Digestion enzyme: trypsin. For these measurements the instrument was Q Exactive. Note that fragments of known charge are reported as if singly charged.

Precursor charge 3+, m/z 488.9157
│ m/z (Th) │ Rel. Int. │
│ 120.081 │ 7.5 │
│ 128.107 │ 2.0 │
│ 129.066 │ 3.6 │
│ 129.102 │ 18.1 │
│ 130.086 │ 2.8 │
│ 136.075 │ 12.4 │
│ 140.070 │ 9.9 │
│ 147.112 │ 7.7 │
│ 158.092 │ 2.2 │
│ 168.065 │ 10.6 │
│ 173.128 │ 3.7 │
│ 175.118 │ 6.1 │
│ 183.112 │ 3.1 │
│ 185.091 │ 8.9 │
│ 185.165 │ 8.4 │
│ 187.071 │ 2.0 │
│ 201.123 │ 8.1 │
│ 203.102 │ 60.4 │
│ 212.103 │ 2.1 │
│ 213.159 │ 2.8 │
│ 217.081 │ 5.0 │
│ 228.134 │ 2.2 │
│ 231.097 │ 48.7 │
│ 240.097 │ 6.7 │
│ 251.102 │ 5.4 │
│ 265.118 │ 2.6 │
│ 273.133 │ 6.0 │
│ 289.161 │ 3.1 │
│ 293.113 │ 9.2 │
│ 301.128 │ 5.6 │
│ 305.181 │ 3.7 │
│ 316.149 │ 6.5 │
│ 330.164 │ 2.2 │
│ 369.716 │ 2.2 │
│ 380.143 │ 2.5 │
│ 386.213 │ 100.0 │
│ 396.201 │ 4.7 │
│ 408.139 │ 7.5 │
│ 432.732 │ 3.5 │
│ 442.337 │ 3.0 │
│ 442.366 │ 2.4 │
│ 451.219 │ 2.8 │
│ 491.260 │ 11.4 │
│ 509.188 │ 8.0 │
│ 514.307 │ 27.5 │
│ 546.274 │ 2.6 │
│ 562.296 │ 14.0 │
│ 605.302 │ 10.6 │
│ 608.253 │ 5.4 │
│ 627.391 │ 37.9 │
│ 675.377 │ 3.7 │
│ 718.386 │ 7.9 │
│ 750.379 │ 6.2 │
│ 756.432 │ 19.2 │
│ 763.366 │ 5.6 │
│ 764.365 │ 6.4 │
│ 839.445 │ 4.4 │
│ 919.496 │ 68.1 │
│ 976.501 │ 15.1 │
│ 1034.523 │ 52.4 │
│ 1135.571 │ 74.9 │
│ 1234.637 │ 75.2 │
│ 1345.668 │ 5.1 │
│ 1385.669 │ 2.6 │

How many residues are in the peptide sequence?
Residues: 13.

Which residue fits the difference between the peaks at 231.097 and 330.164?
With a residue mass of 99.068, valine (V) matches the gap of 99.067.

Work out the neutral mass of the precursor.
By the relation M = (m/z − 1.00728) × 3, M is 1463.725 Da.

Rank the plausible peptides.
TEVTDYELKPGGR (prob. 0.99)

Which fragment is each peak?
136.075: immonium Y, 158.092: y1-NH3, 173.128: internal VT-CO, 175.118: y1, 183.112: internal VT-H2O, 201.123: internal VT, 203.102: a2, 212.103: internal PGG, 217.081: internal TD, 231.097: b2, 265.118: internal YE-CO, 289.161: y3, 293.113: internal YE, 316.149: internal VTD, 330.164: b3, 369.716: y7-H2O²⁺, 380.143: internal TDY, 386.213: y4, 408.139: internal DYE, 509.188: internal TDYE, 514.307: y5, 627.391: y6, 756.432: y7, 919.496: y8, 1034.523: y9, 1135.571: y10, 1234.637: y11, 1345.668: y12-H2O

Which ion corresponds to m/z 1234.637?
At m/z 1234.637 the ion is y11, which denotes the last 11 residues (VTDYELKPGGR), charge 1+.

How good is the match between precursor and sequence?
The computed m/z is 488.9158; the error is therefore -0.2 ppm.

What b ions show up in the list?
b2 and b3.

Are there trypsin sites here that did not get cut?
Missed cleavages: none.